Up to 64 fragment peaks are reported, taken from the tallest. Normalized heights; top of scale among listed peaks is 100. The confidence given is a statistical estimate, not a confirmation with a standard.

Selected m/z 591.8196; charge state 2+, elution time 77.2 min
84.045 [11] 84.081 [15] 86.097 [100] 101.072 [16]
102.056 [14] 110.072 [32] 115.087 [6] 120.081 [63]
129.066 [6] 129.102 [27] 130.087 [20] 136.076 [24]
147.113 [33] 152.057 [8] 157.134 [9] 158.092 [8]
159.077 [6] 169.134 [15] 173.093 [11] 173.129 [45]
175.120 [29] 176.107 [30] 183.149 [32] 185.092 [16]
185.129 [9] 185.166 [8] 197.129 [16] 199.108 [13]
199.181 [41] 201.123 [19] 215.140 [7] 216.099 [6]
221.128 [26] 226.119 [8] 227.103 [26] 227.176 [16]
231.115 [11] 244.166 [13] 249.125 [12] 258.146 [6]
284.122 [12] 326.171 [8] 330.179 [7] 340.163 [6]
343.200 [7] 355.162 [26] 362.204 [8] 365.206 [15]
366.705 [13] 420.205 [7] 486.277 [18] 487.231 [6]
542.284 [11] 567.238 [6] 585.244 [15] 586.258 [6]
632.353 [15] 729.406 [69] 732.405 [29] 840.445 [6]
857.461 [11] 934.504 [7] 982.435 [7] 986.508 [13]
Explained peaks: 175.120 -> y1 +R; 632.353 -> y5; 729.406 -> y6 +P; 365.206 -> y6²⁺; 857.461 -> y7 +Q; 986.508 -> y8 +E; 542.284 -> y9²⁺ +P; 197.129 -> b2 +VP; 326.171 -> b3 +E; 158.092 -> y1-NH3; 840.445 -> y7-NH3; 169.134 -> a2; 355.162 -> int(PEQ); 84.045 -> imm. E-H2O; 101.072 -> imm. Q; 102.056 -> imm. E; 120.081 -> imm. F
Candidate: VPEQPPVNFR
Confidence: confident
Modifications: none
Theoretical neutral mass: 1181.6193 Da
Precursor error: +4.5 ppm
Intensity explained: 30%
Cleavages seen: 6 of 9
Organism: Caenorhabditis elegans
Measured neutral mass: 1181.625 Da
Residues whose order the peaks leave open: P6-F9

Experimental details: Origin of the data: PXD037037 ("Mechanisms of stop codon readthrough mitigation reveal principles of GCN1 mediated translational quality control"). Species in the dataset: Caenorhabditis elegans and Homo sapiens. Proteolytic enzyme: trypsin. Instrument = Q Exactive HF; fragmentation = HCD.